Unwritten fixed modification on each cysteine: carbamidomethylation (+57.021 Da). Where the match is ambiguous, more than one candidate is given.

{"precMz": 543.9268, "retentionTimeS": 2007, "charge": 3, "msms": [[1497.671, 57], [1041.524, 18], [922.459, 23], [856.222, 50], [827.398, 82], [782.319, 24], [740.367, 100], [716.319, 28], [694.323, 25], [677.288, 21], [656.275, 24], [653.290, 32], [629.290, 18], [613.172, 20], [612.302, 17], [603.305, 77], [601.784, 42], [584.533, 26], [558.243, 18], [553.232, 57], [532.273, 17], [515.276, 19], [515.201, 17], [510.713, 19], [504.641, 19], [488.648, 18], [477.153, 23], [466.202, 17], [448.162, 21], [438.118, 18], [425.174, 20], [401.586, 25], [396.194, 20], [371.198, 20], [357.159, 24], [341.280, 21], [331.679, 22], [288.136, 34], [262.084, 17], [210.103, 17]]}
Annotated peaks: 532.273 (y4); 603.305 (y5); 740.367 (y6); 827.398 (y7); 1041.524 (y9); 694.323 (y11²⁺); 922.459 (y8-H2O); 425.174 (int(SHAE)); 448.162 (int(WCT)); 466.202 (int(HAEQ))
Likeliest peptide: IEWCTISHAEQQK
Est. probability: 0.99
Monoisotopic mass: 1628.7617 Da
Error: -1.9 ppm
Backbone bonds with an ion: 6 of 12
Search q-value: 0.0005
Order not shown by the fragments: I1-E2, W3-C4, T5-I6, E10-K13

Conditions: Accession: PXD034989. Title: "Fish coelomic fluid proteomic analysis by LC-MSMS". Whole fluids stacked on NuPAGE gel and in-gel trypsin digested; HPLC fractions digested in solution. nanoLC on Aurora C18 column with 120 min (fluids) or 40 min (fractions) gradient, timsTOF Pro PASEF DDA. Peptides were generated by digestion with trypsin. Run on timsTOF Pro.